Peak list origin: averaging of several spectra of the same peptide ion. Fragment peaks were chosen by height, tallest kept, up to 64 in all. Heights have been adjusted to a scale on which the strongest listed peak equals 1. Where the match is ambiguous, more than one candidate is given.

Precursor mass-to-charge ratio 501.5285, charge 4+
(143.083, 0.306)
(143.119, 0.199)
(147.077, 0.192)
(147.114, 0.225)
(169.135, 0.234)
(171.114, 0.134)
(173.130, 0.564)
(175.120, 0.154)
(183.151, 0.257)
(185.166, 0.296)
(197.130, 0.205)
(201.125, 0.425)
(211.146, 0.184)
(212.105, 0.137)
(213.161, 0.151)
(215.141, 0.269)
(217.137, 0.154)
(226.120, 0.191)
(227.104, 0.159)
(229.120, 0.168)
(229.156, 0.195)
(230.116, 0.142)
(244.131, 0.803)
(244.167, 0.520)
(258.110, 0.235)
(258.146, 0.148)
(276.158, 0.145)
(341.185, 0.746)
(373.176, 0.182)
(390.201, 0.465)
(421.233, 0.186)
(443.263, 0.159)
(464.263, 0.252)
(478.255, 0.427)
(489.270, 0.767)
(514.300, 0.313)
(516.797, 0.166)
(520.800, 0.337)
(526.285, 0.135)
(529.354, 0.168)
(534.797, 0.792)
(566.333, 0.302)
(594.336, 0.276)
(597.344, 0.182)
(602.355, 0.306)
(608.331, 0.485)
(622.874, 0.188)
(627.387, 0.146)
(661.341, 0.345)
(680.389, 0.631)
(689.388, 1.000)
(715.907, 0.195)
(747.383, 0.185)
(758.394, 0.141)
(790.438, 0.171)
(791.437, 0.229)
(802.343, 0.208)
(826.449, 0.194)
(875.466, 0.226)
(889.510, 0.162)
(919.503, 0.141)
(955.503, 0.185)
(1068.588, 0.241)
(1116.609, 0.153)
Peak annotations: 147.114: y1, 276.158: y2, 390.201: y3, 489.270: y4, 602.355: y5, 689.388: y6, 955.503: b8, 478.255: b8^2, 1068.588: b9, 534.797: b9^2, 608.331: b10^2, 258.146: y2-H2O, 373.176: y3-NH3, 226.120: b2-NH3, 680.389: b6-NH3, 526.285: b9-NH3^2
Rank 1: NKANRLEELFVSLVNEK [99%]
PTMs: none
Formula: C88H147N25O28
Calculated mass: 2002.0847 Da
Intensity explained: 35%
Bond coverage: 9 of 16
Order taken from the database: N1-E8

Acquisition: This one is from Escherichia coli. Fragmentation type: HCD.